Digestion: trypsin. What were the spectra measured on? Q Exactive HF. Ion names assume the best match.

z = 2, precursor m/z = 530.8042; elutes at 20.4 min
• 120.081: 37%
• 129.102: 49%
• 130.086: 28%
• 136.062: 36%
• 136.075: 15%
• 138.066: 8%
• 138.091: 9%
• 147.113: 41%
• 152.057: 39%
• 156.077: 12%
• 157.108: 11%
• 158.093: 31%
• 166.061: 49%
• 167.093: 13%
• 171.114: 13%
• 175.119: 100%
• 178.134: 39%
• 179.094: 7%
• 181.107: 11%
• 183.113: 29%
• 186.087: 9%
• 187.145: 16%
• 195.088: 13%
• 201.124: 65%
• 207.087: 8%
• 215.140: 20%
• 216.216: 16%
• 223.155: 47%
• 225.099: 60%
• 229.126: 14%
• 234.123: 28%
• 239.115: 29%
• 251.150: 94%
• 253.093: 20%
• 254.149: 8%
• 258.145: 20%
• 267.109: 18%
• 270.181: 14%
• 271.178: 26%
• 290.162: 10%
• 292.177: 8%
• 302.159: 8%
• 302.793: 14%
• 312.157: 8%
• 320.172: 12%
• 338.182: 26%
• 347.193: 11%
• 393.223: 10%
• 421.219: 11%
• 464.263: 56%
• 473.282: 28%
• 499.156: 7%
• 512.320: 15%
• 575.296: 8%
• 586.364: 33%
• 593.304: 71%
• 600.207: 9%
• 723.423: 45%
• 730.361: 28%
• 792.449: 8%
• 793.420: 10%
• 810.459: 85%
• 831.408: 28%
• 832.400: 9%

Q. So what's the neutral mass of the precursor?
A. (m/z − 1.00728) × 2 = 1059.594 Da.

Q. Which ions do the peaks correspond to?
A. y1 175.119; b2 251.150; y7 810.459; a2 223.155; y6 723.423; y5 586.364; y1-NH3 158.093; y4 473.282; b3 338.182; y2-NH3 271.178; b3-H2O 320.172; y1-H2O 157.108; y7-NH3 793.420; y7-H2O 792.449

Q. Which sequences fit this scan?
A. {"LHSHIANIR": 0.99}

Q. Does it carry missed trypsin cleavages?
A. No, none.

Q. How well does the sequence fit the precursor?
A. Expected m/z 530.8042; deviation +0.1 ppm.

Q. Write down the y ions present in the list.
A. y1, y4, y5, y6 and y7.

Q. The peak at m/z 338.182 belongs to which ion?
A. The annotation at m/z 338.182 is b3, which stands for the first 3 residues (LHS), charge 1+.